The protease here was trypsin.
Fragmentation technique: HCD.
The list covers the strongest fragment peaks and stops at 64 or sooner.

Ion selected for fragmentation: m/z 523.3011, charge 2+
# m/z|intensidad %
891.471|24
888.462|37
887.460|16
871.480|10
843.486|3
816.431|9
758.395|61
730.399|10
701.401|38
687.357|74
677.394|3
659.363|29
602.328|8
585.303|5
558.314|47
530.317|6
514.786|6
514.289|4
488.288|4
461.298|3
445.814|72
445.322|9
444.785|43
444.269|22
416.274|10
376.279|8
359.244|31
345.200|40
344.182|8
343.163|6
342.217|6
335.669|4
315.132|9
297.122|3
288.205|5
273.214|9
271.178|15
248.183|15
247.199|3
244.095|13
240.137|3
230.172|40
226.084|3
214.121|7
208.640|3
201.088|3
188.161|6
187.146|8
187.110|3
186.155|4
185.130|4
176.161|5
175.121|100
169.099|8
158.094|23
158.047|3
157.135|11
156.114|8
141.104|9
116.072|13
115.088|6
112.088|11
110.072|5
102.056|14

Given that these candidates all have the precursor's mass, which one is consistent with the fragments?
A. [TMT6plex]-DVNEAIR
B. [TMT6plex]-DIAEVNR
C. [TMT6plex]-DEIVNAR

Answer: A, [TMT6plex]-DVNEAIR. Totals of matched b and y ions: 12 for A, 4 for B and 4 for C.

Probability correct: 99%
Peak annotations: 175.121 y1, 288.205 y2, 359.244 y3, 488.288 y4, 602.328 y5, 701.401 y6, 345.200 b1, 444.269 b2, 558.314 b3, 687.357 b4, 758.395 b5, 871.480 b6, 158.094 y1-NH3, 271.178 y2-NH3, 342.217 y3-NH3, 585.303 y5-NH3, 416.274 a2, 530.317 a3, 659.363 a4, 730.399 a5, 843.486 a6, 514.786 p-NH3++, 157.135 internal-AI-CO, 185.130 internal-AI, 201.088 internal-EA, 214.121 internal-VN, 226.084 internal-NE-H2O, 244.095 internal-NE, 297.122 internal-NEA-H2O, 315.132 internal-NEA, 343.163 internal-VNE, 102.056 imm(E), 112.088 imm(R-NH3), 230.172 tag ion